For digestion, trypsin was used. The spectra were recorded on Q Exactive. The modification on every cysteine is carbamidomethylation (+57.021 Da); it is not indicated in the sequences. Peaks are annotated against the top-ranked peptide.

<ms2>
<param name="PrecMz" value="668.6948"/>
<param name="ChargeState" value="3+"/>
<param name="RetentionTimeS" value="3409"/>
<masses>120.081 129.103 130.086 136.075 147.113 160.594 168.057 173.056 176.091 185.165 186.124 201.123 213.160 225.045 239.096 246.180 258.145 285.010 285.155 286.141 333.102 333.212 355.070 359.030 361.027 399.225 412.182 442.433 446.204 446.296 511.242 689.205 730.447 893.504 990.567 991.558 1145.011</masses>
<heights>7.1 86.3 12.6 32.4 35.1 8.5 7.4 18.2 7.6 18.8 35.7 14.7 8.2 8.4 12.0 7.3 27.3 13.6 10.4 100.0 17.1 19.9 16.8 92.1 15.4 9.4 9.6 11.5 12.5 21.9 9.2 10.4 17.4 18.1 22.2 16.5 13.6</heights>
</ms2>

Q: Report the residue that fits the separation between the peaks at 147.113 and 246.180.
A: Peak-to-peak difference 99.067; matches valine (V), residue mass 99.068.

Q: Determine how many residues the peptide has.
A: It has 19 residues.

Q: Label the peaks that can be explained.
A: 147.113: y1, 246.180: y2, 333.212: y3, 446.296: y4, 730.447: y7, 893.504: y8, 990.567: y9, 173.056: b2, 286.141: b3, 399.225: b4, 129.103: y1-H2O, 130.086: y1-NH3, 258.145: a3, 185.165: int(LV-CO), 186.124: int(GK), 201.123: int(IS), 213.160: int(LV), 285.155: int(ANV), 446.204: int(PYAN), 136.075: Imm-Y

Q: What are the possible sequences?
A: DGLLVEGKDSPYANVISVK [very high]